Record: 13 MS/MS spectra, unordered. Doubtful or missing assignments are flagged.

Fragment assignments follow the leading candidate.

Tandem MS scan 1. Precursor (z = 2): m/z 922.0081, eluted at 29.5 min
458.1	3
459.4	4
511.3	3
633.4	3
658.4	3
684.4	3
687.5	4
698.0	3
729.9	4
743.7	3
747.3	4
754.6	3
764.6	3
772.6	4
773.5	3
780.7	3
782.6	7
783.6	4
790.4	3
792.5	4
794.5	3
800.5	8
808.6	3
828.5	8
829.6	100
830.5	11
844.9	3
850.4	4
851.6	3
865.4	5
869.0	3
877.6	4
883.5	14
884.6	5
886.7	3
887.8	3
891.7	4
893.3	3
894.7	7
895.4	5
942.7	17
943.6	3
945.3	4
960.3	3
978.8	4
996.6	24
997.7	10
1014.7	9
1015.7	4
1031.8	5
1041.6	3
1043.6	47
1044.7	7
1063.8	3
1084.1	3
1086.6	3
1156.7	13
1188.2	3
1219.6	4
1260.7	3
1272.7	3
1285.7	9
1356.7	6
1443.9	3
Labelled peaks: {"y5": 633.4, "y7 +PV": 829.6, "y8 +I": 942.7, "y9 +T": 1043.6, "y10 +I": 1156.7, "y11 +E": 1285.7, "y12 +A": 1356.7, "y13 +S": 1443.9, "b7": 687.5, "b8 +I": 800.5, "b10 +TI": 1014.7, "b8-H2O": 782.6, "b9-H2O": 883.5, "b10-H2O": 996.6, "a5": 459.4, "y7 isotope": 830.5, "y8 isotope": 943.6, "b10-H2O isotope": 997.7, "b10 isotope": 1015.7, "y9 isotope": 1044.7}
Call: AVTQSAEITIPVTFEAR(+10)
Confidence: 99%
Precursor error: +13.8 ppm; Backbone bonds with an ion: 8 of 16; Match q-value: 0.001

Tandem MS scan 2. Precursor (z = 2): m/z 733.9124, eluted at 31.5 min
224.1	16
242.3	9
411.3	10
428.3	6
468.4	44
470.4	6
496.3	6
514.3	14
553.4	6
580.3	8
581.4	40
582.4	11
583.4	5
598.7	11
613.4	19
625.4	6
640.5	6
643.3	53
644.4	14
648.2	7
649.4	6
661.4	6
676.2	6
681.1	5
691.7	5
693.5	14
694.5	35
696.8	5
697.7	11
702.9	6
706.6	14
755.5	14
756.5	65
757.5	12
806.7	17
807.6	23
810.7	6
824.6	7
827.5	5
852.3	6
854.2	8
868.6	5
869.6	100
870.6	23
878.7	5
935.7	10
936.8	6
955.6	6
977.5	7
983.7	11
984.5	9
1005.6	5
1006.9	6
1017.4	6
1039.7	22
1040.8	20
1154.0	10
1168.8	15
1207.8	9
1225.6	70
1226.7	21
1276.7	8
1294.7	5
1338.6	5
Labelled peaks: {"y4": 514.3, "y5 +E": 643.3, "y6 +I": 756.5, "y7 +L": 869.6, "y9 +GL": 1039.7, "y10 +W": 1225.6, "y10++": 613.4, "b2 +QL": 242.3, "b3 +W": 428.3, "b7": 824.6, "y4-H2O": 496.3, "y5-H2O": 625.4, "y10-H2O": 1207.8, "b2-H2O": 224.1, "b3-NH3": 411.3, "b4-NH3": 468.4, "b5-H2O": 580.3, "b5-NH3": 581.4, "b6-H2O": 693.5, "b6-NH3": 694.5, "b7-NH3": 807.6, "b11-H2O": 1294.7, "b5-NH3 isotope": 582.4, "y5 isotope": 644.4, "y6 isotope": 757.5, "y7 isotope": 870.6, "y10 isotope": 1226.7}
Call: QLWGLLIEETEK(+8)
Confidence: 99%
Precursor error: +13.3 ppm; Backbone bonds with an ion: 6 of 11; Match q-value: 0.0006

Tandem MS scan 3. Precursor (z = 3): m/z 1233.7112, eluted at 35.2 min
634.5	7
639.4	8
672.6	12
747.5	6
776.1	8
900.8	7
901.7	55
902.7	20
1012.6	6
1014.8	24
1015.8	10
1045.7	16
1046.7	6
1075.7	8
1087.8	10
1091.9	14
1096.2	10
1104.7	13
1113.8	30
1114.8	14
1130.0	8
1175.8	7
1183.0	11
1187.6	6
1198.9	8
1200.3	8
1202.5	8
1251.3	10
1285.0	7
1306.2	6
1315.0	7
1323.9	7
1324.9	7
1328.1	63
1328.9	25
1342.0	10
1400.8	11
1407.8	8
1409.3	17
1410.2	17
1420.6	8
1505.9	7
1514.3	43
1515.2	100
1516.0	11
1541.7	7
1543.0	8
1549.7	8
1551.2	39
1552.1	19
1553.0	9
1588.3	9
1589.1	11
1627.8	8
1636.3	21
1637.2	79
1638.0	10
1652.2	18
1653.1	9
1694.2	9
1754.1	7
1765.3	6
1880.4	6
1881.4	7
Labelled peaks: {"y8": 901.7, "y9 +L": 1014.8, "y10 +V": 1113.8, "y14": 1551.2, "y14++": 776.1, "y15 +T": 1652.2, "y16 +I": 1765.3, "y17 +D": 1880.4, "y24++": 1328.1, "y25++ +Y": 1409.3, "y27++ +PL": 1514.3, "y28++ +F": 1588.3, "y30++ +DP": 1694.2, "b6": 672.6, "b9 +PLY": 1045.7, "y12-NH3": 1323.9, "y29-H2O++": 1627.8, "b23-H2O++": 1285.0, "y8 isotope": 902.7, "y9 isotope": 1015.8, "b9 isotope": 1046.7, "y10 isotope": 1114.8, "y12-NH3 isotope": 1324.9, "y14 isotope": 1552.1, "y15 isotope": 1653.1, "y17 isotope": 1881.4}
Call: LAQDPFPLYPGELLEK(+8)DITPLQVVLPNTALHLK(+8)
Confidence: 90%
Precursor error: +12.1 ppm; Backbone bonds with an ion: 12 of 32; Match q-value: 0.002

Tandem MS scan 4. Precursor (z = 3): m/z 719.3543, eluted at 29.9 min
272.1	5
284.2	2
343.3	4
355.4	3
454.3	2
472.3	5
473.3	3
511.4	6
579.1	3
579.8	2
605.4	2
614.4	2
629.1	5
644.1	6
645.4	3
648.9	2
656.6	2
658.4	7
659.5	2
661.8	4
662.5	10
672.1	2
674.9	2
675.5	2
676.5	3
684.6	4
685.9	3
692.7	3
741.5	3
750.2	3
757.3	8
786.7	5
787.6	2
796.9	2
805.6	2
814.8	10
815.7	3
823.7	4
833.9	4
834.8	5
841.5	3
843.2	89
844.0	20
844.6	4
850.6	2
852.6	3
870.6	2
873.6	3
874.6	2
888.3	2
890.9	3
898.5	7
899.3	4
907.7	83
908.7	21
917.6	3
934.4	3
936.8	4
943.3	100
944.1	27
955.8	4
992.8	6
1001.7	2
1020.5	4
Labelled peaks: {"y2 +EK(+8)": 284.2, "y6": 658.4, "y8 +SQ": 873.6, "y9 +F": 1020.5, "y15++": 843.2, "y16++ +E": 907.7, "y17++ +A": 943.3, "y18+++ +V": 662.5, "b3 +GDV": 272.1, "b4 +A": 343.3, "b5 +E": 472.3, "y6 isotope": 659.5, "y8 isotope": 874.6}
Call: GDVAEGDLIEHFSQFGAVEK(+8)
Confidence: 99%
Precursor error: +4.5 ppm; Backbone bonds with an ion: 8 of 19; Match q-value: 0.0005

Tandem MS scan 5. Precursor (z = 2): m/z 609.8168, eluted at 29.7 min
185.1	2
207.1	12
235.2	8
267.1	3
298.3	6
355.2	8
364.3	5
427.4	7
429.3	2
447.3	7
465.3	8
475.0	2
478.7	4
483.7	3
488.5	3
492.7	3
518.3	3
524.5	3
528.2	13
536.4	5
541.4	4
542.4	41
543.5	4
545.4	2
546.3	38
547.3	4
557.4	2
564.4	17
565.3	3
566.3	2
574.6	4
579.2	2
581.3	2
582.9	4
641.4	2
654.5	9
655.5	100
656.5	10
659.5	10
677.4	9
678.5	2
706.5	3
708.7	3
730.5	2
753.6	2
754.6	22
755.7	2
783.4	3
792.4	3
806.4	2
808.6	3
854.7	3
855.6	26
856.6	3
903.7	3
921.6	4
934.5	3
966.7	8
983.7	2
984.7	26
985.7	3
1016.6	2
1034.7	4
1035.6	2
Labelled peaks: {"y1 +R(+10)": 185.1, "y2 +I": 298.3, "y3 +E": 427.4, "y4 +D": 542.4, "y5 +L": 655.5, "y6 +V": 754.6, "y7 +T": 855.6, "y8 +E": 984.7, "b2 +SF": 235.2, "b3 +E": 364.3, "b4 +T": 465.3, "b5 +V": 564.4, "b6 +L": 677.4, "b7 +D": 792.4, "b8 +E": 921.6, "b9 +I": 1034.7, "y8-H2O": 966.7, "b4-H2O": 447.3, "b5-H2O": 546.3, "b6-H2O": 659.5, "b9-H2O": 1016.6, "a2": 207.1, "a5": 536.4, "y4 isotope": 543.5, "b5-H2O isotope": 547.3, "b5 isotope": 565.3, "y5 isotope": 656.5, "b6 isotope": 678.5, "y6 isotope": 755.7, "y7 isotope": 856.6, "y8 isotope": 985.7, "b9 isotope": 1035.6}
Call: SFETVLDEIR(+10)
Confidence: 99%
Precursor error: +1.9 ppm; Backbone bonds with an ion: 8 of 9; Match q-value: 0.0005

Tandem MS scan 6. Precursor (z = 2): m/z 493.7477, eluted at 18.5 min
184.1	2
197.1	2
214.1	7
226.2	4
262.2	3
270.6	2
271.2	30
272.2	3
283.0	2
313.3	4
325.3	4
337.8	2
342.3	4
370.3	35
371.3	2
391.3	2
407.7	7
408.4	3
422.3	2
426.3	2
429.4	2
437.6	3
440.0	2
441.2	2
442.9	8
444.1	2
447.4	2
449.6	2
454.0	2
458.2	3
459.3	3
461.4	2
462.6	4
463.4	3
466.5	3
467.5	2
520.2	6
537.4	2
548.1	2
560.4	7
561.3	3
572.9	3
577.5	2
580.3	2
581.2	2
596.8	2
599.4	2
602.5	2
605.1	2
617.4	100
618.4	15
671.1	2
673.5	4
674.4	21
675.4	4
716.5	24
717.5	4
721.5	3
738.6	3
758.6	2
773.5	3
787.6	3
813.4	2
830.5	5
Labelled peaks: {"y2 +SR": 262.2, "y3 +E": 391.3, "y4 +E": 520.2, "y5 +P": 617.4, "y6 +V": 716.5, "y7 +N": 830.5, "b2 +(cam)-VN": 271.2, "b3 +V": 370.3, "y7-NH3": 813.4, "a3": 342.3, "b3 isotope": 371.3, "y5 isotope": 618.4, "y6 isotope": 717.5}
Call: (cam)-VNVPEESR
Confidence: 40%

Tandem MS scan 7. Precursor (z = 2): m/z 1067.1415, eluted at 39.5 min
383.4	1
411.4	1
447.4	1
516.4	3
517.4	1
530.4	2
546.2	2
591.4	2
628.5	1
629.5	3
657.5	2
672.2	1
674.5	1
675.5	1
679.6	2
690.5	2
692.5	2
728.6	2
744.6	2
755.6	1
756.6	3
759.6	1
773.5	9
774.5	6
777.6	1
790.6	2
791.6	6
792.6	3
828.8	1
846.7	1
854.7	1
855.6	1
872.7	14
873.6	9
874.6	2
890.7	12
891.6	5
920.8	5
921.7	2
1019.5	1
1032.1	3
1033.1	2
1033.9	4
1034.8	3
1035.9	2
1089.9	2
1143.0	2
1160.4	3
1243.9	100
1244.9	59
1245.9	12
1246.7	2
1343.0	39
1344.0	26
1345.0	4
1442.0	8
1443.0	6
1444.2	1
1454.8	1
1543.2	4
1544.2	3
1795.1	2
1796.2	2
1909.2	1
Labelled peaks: {"y7": 679.6, "y9 +LQ": 920.8, "y10 +L": 1033.9, "y12 +PI": 1243.9, "y13 +V": 1343.0, "y14 +V": 1442.0, "y15 +T": 1543.2, "y19++": 1032.1, "b6": 692.5, "b7 +V": 791.6, "b8 +V": 890.7, "b6-NH3": 675.5, "b7-H2O": 773.5, "b8-H2O": 872.7, "b7 isotope": 792.6, "b8 isotope": 891.6, "y9 isotope": 921.7, "y10 isotope": 1034.8, "y12 isotope": 1244.9, "y13 isotope": 1344.0, "y14 isotope": 1443.0, "y15 isotope": 1544.2}
Call: AYLDQTVVPILLQGLAVLAK(+8)
Confidence: 90%
Precursor error: -0.7 ppm; Backbone bonds with an ion: 8 of 19; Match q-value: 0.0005

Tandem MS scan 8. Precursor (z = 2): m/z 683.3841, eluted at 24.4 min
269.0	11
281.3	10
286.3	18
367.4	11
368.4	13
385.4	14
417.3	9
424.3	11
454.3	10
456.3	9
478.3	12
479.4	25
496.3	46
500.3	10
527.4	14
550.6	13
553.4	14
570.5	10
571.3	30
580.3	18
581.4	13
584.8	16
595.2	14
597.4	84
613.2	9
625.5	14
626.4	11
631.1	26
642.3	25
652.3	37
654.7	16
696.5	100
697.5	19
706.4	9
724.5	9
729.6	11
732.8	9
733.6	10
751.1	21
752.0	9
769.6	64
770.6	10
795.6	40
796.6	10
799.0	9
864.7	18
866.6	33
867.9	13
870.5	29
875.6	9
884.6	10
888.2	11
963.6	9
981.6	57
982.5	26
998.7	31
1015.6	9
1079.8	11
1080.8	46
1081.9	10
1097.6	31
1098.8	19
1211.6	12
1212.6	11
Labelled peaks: {"y3 +VNK(+8)": 368.4, "y4 +Q": 496.3, "y5 +T": 597.4, "y6 +V": 696.5, "y7 +V": 795.6, "y8 +A": 866.6, "y9 +D": 981.6, "y10 +V": 1080.8, "b3 +GEV": 286.3, "b4 +V": 385.4, "b5 +D": 500.3, "b6 +A": 571.3, "b8 +VV": 769.6, "b9 +T": 870.5, "b10 +Q": 998.7, "b11 +V": 1097.6, "b12 +N": 1211.6, "y4-H2O": 478.3, "y4-NH3": 479.4, "b6-H2O": 553.4, "y6 isotope": 697.5, "b8 isotope": 770.6, "y7 isotope": 796.6, "y9 isotope": 982.5, "y10 isotope": 1081.9, "b11 isotope": 1098.8, "b12 isotope": 1212.6}
Call: GEVVDAVVTQVNK(+8)
Confidence: 99%
Precursor error: +10.6 ppm; Backbone bonds with an ion: 10 of 12; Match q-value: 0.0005

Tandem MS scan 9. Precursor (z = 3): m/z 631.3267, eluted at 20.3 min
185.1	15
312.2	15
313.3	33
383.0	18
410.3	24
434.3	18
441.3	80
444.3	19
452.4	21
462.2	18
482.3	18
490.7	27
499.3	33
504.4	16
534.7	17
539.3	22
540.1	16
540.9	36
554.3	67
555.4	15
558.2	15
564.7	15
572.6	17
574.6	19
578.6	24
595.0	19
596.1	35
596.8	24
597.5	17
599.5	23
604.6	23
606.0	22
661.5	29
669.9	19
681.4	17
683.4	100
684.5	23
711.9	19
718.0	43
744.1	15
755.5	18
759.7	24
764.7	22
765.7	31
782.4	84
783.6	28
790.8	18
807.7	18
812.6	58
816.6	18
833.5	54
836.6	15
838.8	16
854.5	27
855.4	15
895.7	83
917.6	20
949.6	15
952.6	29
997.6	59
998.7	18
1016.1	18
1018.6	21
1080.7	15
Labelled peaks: {"y1 +R(+10)": 185.1, "y2 +Q": 313.3, "y3 +Q": 441.3, "y4 +I": 554.3, "y5 +E": 683.4, "y6 +E": 812.6, "y8 +GQ": 997.6, "y8++": 499.3, "b4": 452.4, "b6 +DN": 681.4, "b7 +T": 782.4, "b8 +I": 895.7, "b9 +G": 952.6, "b10 +Q": 1080.7, "b10++": 540.9, "b12++ +EE": 669.9, "b14++ +IQ": 790.8, "b15++ +Q": 854.5, "b4-H2O": 434.3, "y4 isotope": 555.4, "y5 isotope": 684.5, "b7 isotope": 783.6, "y8 isotope": 998.7}
Call: K(+8)LSDDNTIGQEEIQQR(+10)
Confidence: 99%
Precursor error: +9.5 ppm; Backbone bonds with an ion: 11 of 15; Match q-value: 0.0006

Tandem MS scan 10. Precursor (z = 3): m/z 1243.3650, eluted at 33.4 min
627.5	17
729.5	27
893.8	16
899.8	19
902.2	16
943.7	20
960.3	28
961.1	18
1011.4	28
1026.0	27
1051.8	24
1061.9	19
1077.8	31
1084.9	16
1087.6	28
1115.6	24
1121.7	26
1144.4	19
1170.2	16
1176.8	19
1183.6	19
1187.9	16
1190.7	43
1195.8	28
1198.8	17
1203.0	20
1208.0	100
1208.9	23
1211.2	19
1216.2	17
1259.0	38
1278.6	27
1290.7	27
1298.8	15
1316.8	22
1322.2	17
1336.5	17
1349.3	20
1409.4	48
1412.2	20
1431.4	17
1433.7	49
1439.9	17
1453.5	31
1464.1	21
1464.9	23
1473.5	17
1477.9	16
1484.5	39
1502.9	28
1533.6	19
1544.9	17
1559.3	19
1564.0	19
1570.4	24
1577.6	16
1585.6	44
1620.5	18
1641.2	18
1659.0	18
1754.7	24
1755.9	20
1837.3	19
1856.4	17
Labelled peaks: none
Call: no reliable match

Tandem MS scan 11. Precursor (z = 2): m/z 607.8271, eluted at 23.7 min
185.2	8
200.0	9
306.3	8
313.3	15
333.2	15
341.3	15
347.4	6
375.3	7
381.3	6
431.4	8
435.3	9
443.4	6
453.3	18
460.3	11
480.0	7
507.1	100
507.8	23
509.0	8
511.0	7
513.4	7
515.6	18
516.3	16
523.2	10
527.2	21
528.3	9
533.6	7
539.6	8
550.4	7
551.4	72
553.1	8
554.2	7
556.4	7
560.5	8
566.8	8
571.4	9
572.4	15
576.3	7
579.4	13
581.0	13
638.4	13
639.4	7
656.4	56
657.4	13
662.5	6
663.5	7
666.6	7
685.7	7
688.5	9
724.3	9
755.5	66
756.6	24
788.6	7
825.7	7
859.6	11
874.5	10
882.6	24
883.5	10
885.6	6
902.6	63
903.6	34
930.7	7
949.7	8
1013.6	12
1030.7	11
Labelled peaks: {"y2 +WK": 333.2, "y3 +H(cam)": 527.2, "y4 +E": 656.4, "y5 +V": 755.5, "y6 +F": 902.6, "y7 +Q": 1030.7, "y8++ +A": 551.4, "b2 +LA": 185.2, "b3 +Q": 313.3, "b4 +F": 460.3, "b6 +VE": 688.5, "b7 +H(cam)": 882.6, "y4-H2O": 638.4, "y7-NH3": 1013.6, "y7-H2O++": 507.1, "b4-NH3": 443.4, "y3 isotope": 528.3, "y4 isotope": 657.4, "y5 isotope": 756.6, "b7 isotope": 883.5, "y6 isotope": 903.6}
Call: LAQFVEH(cam)WK
Confidence: 75%

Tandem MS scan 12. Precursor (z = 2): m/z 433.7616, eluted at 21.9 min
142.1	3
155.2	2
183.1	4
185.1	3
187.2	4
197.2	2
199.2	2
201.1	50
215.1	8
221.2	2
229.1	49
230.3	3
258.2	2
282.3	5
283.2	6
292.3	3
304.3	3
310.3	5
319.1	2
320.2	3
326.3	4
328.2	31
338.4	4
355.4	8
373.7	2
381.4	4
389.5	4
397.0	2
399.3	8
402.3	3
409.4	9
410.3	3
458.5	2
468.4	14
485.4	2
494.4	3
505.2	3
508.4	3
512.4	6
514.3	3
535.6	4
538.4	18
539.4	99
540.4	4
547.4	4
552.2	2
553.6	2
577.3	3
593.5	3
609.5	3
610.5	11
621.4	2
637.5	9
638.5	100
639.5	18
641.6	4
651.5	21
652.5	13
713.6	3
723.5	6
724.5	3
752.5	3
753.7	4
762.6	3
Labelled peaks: {"y1 +K(+8)": 155.2, "y3 +EA": 355.4, "y4 +I": 468.4, "y5 +A": 539.4, "y6 +V": 638.5, "b2 +DL": 229.1, "b3 +V": 328.2, "b4 +A": 399.3, "b5 +I": 512.4, "b6 +E": 641.6, "y6-NH3": 621.4, "b3-H2O": 310.3, "b5-H2O": 494.4, "a2": 201.1, "y5 isotope": 540.4, "y6 isotope": 639.5}
Call: DLVAIEAK(+8)
Confidence: 99%
Precursor error: +9.9 ppm; Backbone bonds with an ion: 6 of 7; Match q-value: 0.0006

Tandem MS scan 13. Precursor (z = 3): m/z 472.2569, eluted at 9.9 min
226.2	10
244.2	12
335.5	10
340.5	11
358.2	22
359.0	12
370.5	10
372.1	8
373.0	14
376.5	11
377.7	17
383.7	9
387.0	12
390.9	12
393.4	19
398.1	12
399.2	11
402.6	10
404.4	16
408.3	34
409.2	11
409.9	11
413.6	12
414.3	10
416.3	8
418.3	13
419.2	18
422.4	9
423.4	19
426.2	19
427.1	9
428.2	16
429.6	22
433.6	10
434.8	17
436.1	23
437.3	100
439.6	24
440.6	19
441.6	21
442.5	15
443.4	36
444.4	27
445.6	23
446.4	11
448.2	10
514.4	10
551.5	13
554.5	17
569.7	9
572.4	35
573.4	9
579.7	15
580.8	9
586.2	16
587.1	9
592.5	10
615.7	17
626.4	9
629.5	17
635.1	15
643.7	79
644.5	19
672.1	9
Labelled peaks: {"y2 +PK": 244.2, "y4 +AK": 443.4, "y5 +E": 572.4, "y10++": 551.5, "b11++": 635.1, "y7++ or b6++": 387.0, "y6 or b5": 643.7, "y5 isotope": 573.4}
Call: (cam)-KKAEEEAEAKPK
Confidence: 30%
Alternatives: KKAE(cam)EEAEAKPK (prob. 15%); K(cam)KAEEEAEAKPK (prob. 15%); KK(cam)AEEEAEAKPK (prob. 10%)

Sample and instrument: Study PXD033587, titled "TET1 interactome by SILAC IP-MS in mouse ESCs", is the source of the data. Derived from Mus musculus. The study asks whether TET1 has catalytic activity-independent functions at bivalent genes in mouse embryonic stem cells by mapping its protein interactome. FLAG-tagged TET1 immunoprecipitates were compared with empty-vector immunoprecipitates by SILAC, in two label-swapped biological replicates. FLAG immunoprecipitation, SDS elution, SDS-PAGE with 5-7 gel slices per lane, trypsin digestion; nano reverse-phase C18 LC, LTQ-Orbitrap Velos with CID; SILAC light versus heavy (Lys6 or Lys8/Arg10) label swap. Digest: trypsin. Mass spectrometer: LTQ Orbitrap Velos. Fragmentation method: CID. Fragment tolerance: 0.5 m/z.